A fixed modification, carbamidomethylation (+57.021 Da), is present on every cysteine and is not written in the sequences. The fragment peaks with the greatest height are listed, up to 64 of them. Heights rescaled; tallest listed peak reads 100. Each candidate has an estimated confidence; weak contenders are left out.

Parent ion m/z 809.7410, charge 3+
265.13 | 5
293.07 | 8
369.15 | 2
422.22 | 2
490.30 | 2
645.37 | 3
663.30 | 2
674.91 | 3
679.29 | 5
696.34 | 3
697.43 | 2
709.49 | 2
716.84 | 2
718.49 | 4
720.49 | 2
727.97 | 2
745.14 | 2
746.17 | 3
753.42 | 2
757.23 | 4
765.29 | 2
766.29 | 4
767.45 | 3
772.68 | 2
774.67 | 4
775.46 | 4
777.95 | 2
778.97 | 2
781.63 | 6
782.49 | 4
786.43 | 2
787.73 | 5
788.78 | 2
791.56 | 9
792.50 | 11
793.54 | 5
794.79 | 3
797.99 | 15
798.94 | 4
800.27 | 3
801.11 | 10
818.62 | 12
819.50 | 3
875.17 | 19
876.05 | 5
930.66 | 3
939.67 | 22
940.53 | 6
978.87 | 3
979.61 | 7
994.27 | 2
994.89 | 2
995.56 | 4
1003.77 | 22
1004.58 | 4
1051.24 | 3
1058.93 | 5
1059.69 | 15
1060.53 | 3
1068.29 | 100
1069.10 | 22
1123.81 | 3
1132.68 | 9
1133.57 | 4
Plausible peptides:
#1 YEEQEISLEIVDNFWGKVTK (confidence 90%)
Elemental formula: C111H167N25O36
Monoisotopic mass: 2426.2006 Da
Explained intensity: 49%
Backbone bonds with an ion: 5 of 19
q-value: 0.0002
Specificity: one end was not made by the enzyme
Annotated peaks:
265.13	a2
293.07	b2
422.22	b3
679.29	b5
792.50	b6
793.54	b6 isotope
818.62	y14++
875.17	y15++
939.67	y16++ or b15-H2O++
979.61	y8
1003.77	y17++
1068.29	y18++

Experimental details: Sample conditions: run type: standard; material: synthetic tryptic peptide pool. How were the spectra acquired? On Orbitrap Fusion ETD, using CID. MS2 resolution: low (0.5 m/z tolerance). These are synthetic peptides, not a digest.